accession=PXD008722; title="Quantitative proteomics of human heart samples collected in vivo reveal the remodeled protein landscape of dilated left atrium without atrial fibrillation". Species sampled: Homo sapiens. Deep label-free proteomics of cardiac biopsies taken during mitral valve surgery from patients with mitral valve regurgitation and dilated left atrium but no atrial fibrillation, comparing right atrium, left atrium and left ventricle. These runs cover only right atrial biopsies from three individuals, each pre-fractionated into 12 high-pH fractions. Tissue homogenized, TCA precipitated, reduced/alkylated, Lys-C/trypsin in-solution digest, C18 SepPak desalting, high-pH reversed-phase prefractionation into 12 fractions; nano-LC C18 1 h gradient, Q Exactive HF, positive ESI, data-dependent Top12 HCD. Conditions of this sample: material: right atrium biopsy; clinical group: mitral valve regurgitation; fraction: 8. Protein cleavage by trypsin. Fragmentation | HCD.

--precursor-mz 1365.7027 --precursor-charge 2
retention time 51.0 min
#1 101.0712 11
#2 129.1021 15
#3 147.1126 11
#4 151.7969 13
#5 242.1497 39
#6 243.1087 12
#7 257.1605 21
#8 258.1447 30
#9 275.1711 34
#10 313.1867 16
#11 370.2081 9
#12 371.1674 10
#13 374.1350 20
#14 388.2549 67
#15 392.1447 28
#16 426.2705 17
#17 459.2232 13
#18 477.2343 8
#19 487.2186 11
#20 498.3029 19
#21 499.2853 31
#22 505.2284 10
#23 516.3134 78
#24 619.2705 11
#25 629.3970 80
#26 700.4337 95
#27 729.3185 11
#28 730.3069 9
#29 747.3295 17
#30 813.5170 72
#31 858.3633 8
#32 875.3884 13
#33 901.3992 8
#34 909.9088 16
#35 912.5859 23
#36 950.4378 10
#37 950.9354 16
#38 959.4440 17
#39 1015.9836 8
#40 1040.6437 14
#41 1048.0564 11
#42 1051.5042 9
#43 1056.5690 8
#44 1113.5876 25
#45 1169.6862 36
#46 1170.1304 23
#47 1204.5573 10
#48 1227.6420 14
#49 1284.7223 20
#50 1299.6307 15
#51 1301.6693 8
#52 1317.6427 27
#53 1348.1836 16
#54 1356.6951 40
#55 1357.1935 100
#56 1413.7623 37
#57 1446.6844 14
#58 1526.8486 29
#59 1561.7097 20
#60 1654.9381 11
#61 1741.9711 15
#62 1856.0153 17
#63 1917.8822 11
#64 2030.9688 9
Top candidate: EFDINQQNSKIEDEQVLALQLQK
Est. probability: 0.99
Runners-up: none
Matched intensity: 97%
Backbone bonds with an ion: 21 of 22
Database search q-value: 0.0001
Neutral mass: 2729.391 Da
Order taken from the database: E1-F2
Peak annotations:
#1 101.0712 11 [imm Q]
#2 129.1021 15 [y1-H2O]
#3 147.1126 11 [y1]
#4 151.7969 13 [unassigned]
#5 242.1497 39 [internal-LQ]
#6 243.1087 12 [internal-NQ]
#7 257.1605 21 [y2-H2O]
#8 258.1447 30 [y2-NH3]
#9 275.1711 34 [y2]
#10 313.1867 16 [internal-ALQ]
#11 370.2081 9 [internal-QLQ]
#12 371.1674 10 [internal-NQQ]
#13 374.1350 20 [b3-H2O]
#14 388.2549 67 [y3]
#15 392.1447 28 [b3]
#16 426.2705 17 [internal-LALQ]
#17 459.2232 13 [unassigned]
#18 477.2343 8 [a4]
#19 487.2186 11 [b4-H2O]
#20 498.3029 19 [y4-H2O]
#21 499.2853 31 [y4-NH3]
#22 505.2284 10 [b4]
#23 516.3134 78 [y4]
#24 619.2705 11 [b5]
#25 629.3970 80 [y5]
#26 700.4337 95 [y6]
#27 729.3185 11 [b6-H2O]
#28 730.3069 9 [b6-NH3]
#29 747.3295 17 [b6]
#30 813.5170 72 [y7]
#31 858.3633 8 [b7-NH3]
#32 875.3884 13 [b7]
#33 901.3992 8 [b15-NH3^2]
#34 909.9088 16 [b15^2]
#35 912.5859 23 [y8]
#36 950.4378 10 [b16-H2O^2]
#37 950.9354 16 [b16-NH3^2]
#38 959.4440 17 [b16^2]
#39 1015.9836 8 [b17^2]
#40 1040.6437 14 [y9]
#41 1048.0564 11 [y18-NH3^2]
#42 1051.5042 9 [b18^2]
#43 1056.5690 8 [y18^2]
#44 1113.5876 25 [y19^2]
#45 1169.6862 36 [y10]
#46 1170.1304 23 [y20^2]
#47 1204.5573 10 [b10]
#48 1227.6420 14 [y21^2]
#49 1284.7223 20 [y11]
#50 1299.6307 15 [b11-H2O]
#51 1301.6693 8 [unassigned]
#52 1317.6427 27 [b11]
#53 1348.1836 16 [unassigned]
#54 1356.6951 40 [precursor-H2O^2]
#55 1357.1935 100 [precursor-NH3^2]
#56 1413.7623 37 [y12]
#57 1446.6844 14 [b12]
#58 1526.8486 29 [y13]
#59 1561.7097 20 [b13]
#60 1654.9381 11 [y14]
#61 1741.9711 15 [y15]
#62 1856.0153 17 [y16]
#63 1917.8822 11 [b16]
#64 2030.9688 9 [b17]